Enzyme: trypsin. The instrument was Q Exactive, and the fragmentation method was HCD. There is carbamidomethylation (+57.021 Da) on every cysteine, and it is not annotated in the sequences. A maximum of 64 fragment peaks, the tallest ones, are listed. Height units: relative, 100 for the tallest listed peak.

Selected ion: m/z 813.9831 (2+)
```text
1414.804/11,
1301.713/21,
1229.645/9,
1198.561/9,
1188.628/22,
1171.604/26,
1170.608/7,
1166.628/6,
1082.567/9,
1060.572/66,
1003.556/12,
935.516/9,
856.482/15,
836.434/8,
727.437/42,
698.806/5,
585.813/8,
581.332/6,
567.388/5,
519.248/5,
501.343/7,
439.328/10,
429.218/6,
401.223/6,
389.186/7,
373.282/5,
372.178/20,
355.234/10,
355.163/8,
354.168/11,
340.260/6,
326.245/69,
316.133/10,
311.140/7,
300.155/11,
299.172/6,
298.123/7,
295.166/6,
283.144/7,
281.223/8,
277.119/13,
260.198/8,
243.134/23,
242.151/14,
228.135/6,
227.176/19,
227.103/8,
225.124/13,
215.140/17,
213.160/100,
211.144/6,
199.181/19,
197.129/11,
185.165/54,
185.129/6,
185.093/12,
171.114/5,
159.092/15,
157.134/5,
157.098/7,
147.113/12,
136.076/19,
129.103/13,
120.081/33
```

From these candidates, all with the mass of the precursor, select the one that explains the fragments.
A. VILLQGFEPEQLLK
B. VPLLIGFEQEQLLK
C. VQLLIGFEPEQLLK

Answer: A
Matched ions (b and y): 15 for A, 5 for B and 10 for C.

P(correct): 99%
Explained peaks: imm. F = 120.081, y(1)-H2O = 129.103, y(1) = 147.113, a(2) = 185.165, internal-IL-CO = 199.181, b(2) = 213.160, internal-EP = 227.103, internal-IL = 227.176, internal-LQ = 242.151, y(2) = 260.198, internal-FE = 277.119, internal-LQG = 299.172, b(3) = 326.245, internal-ILL = 340.260, internal-PEQ = 355.163, internal-LLQ = 355.234, y(3) = 373.282, b(4) = 439.328, y(4) = 501.343, b(5) = 567.388, internal-PEQLL = 581.332, y(10)-H2O++ = 585.813, y(6) = 727.437, y(7) = 856.482, y(8) = 1003.556, y(9) = 1060.572, y(10)-NH3 = 1171.604, y(10) = 1188.628, y(11) = 1301.713, y(12) = 1414.804